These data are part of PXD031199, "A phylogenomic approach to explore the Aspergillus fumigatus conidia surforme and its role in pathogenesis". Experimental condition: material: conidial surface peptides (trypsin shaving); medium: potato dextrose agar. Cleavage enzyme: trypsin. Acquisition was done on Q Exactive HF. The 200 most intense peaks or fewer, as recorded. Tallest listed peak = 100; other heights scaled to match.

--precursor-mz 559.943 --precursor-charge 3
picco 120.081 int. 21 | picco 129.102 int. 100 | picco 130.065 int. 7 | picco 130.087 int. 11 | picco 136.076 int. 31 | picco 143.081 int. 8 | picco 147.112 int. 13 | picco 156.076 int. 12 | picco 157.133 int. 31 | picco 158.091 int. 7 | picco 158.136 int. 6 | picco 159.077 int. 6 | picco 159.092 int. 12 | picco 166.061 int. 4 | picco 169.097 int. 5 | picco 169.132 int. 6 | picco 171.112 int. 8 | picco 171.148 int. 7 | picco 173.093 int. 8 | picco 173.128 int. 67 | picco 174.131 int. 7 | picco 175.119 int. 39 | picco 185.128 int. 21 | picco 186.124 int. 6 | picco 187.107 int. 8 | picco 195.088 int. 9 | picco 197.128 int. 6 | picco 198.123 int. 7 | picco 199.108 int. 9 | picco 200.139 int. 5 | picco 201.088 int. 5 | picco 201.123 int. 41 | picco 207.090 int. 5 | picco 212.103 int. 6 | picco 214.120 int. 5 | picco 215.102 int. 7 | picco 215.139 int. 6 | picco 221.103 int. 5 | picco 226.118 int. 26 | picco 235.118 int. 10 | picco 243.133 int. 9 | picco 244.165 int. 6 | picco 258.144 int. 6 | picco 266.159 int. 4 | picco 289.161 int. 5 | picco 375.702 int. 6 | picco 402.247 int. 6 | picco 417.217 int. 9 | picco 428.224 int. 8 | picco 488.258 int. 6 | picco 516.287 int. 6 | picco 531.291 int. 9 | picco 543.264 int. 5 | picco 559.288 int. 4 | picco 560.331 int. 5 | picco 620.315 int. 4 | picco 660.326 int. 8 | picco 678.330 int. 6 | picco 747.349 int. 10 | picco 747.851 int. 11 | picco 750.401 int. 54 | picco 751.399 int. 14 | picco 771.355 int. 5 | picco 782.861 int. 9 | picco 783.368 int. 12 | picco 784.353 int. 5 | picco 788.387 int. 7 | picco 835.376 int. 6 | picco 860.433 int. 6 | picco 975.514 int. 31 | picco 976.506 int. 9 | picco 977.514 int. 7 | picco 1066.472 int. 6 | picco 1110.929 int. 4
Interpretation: IAAAERDYQEELNR
Conf.: near certain
Mods: none; Calculated monoisotopic mass: 1676.8118 Da; Intensity explained: 26%; Bonds covered: 9 of 13; Measured neutral mass: 1676.807 Da; Residues whose order the peaks leave open: A3-R6, D7-Y8
Fragment annotation:
y1 175.119
y2 289.161
y3 402.247
y4 531.291
y5 660.326
y6 788.387
y8 1066.472
y12^2 747.349
y13^2 782.861
b2 185.128
y1-NH3 158.091
y6-NH3 771.355
a2 157.133
internal-AAA 214.120
internal-AAER 428.224
imm(Y) 136.076
a2 iso1 158.136
y12^2 iso1 747.851
y13^2 iso1 783.368